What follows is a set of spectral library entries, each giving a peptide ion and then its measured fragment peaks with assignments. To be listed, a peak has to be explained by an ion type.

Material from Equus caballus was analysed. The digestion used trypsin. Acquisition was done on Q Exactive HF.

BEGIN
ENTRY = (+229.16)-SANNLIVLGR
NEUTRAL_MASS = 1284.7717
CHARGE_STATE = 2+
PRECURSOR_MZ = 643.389
mz,rel. int.,label
112.087,139,imm(R-NH3)
158.092,209,y1-NH3
175.119,718,y1
185.165,53,internal IV-CO
213.160,44,internal IV
215.114,181,y2-NH3
230.170,1000,tag ion
232.140,135,y2
289.207,110,a1
317.202,194,b1
328.198,136,y3-NH3
342.177,55,internal NNL
345.224,148,y3
360.245,61,a2
388.239,123,b2
427.266,41,y4-NH3
444.292,143,y4
502.281,122,b3
557.376,92,y5
588.332,80,a4
616.325,689,b4
634.388,59,parent-H2O^2
634.880,226,parent-NH3^2
670.461,90,y6
701.415,158,a5
729.409,709,b5
784.503,74,y7
814.500,44,a6
825.466,42,b6-NH3
842.493,468,b6
881.524,40,y8-NH3
898.544,89,y8
941.560,221,b7
969.583,173,y9
1054.645,59,b8
END
Conf.: confident

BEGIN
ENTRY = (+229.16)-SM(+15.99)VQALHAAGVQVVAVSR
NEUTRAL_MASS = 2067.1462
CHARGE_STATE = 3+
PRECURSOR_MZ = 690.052
mz,rel. int.,label
110.072,1000,imm(H)
158.092,32,y1-NH3
175.119,172,y1
181.108,58,internal HA-CO
209.103,111,internal HA
228.134,46,internal VQ
230.170,143,tag ion
245.124,42,y2-NH3
289.207,29,a1
432.256,57,y4
464.237,53,b2
499.308,32,b3-CH4SO
506.776,122,b7^2
531.325,68,y5
542.294,65,b8^2
563.305,64,b3
577.813,35,b9^2
597.340,36,y12^2
606.324,43,b10^2
627.366,94,b4-CH4SO
630.393,65,y6
680.883,293,y14-NH3^2
698.403,218,b5-CH4SO
734.405,30,a5
758.452,119,y7
762.401,221,b5
811.487,210,b6-CH4SO
847.491,44,a6
857.520,42,y8
875.485,238,b6
914.541,227,y9
985.578,369,y10
1056.615,344,y11
1193.675,123,y12
END
Conf.: confident

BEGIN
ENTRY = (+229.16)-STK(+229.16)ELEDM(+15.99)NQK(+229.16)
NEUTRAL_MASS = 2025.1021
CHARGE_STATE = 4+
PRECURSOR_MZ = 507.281
mz,rel. int.,label
230.170,880,tag ion
317.202,66,b1
376.275,885,y1
388.257,266,b3^2
452.778,961,b4^2
486.321,52,y2-H2O
487.307,245,y2-NH3
504.334,208,y2
509.321,474,b5^2
573.842,395,b6^2
601.350,150,y3-NH3
618.377,138,y3
622.350,173,b7-H2O^2
631.355,1000,b7^2
704.871,50,b8^2
END
Conf.: confident

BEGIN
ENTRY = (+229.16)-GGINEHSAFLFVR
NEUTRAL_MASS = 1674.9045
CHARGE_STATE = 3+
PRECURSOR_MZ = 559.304
mz,rel. int.,label
110.072,1000,imm(H)
120.081,208,imm(F)
158.092,37,y1-NH3
175.119,219,y1
219.113,33,internal AF
219.149,40,internal FV-CO
225.098,45,internal HS
230.170,274,tag ion
233.165,34,internal FL-CO
247.144,30,internal FV
249.098,25,internal EH-H2O
257.161,44,y2-NH3
261.160,47,internal FL
267.108,19,internal EH
274.187,23,y2
287.191,28,b1
306.144,81,internal SAF
332.196,36,internal AFL
344.213,106,b2
404.229,64,y3-NH3
419.225,117,b6^2
421.256,50,y3
429.302,100,a3
453.735,71,b7-H2O^2
457.297,148,b3
462.740,85,b7^2
479.766,25,y8-H2O^2
489.253,45,b8-H2O^2
498.258,41,b8^2
534.340,71,y4
543.344,54,a4
571.340,368,b4
571.793,40,b9^2
672.387,226,a5
681.408,98,y5
700.382,390,b5
752.445,163,y6
839.477,332,y7
976.535,43,y8
END
Conf.: confident

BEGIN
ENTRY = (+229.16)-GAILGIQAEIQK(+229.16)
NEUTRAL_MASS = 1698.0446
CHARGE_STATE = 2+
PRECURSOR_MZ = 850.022
mz,rel. int.,label
171.113,37,internal LG
230.170,1000,tag ion
259.197,29,a1
287.191,107,b1
329.145,22,internal QAE
330.233,138,a2
358.228,398,b2
376.275,360,y1
443.317,169,a3
471.312,435,b3
487.306,40,y2-NH3
504.334,214,y2
556.402,41,a4
584.396,240,b4
617.418,165,y3
641.417,294,b5
726.506,61,a6
746.460,94,y4
754.501,164,b6
817.497,144,y5
841.518,35,parent-NH3^2
882.560,133,b7
928.528,45,y6-NH3
945.555,118,y6
953.597,87,b8
1054.648,23,a9
1058.640,43,y7
1082.639,159,b9
1115.661,177,y8
1195.725,57,b10
1228.745,104,y9
1323.784,37,b11
1341.823,31,y10
END
Conf.: confident

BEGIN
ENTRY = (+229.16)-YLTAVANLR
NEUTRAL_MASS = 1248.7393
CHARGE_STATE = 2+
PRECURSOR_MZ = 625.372
mz,rel. int.,label
112.087,73,imm(R-NH3)
136.076,54,imm(Y)
158.092,162,y1-NH3
175.119,647,y1
186.087,69,internal AN
200.139,80,internal NL-CO
228.134,47,internal NL
230.170,1000,tag ion
271.176,132,y2-NH3
288.203,88,y2
365.238,264,a1
385.219,107,y3-NH3
393.233,401,b1
473.283,77,y4
478.322,59,a2
506.317,180,b2
572.351,61,y5
589.354,59,b3-H2O
607.365,206,b3
616.372,49,parent-H2O^2
643.388,111,y6
660.391,51,b4-H2O
678.402,540,b4
744.436,253,y7
749.476,53,a5
777.470,331,b5
848.507,240,b6
857.520,324,y8
962.550,175,b7
END
Conf.: confident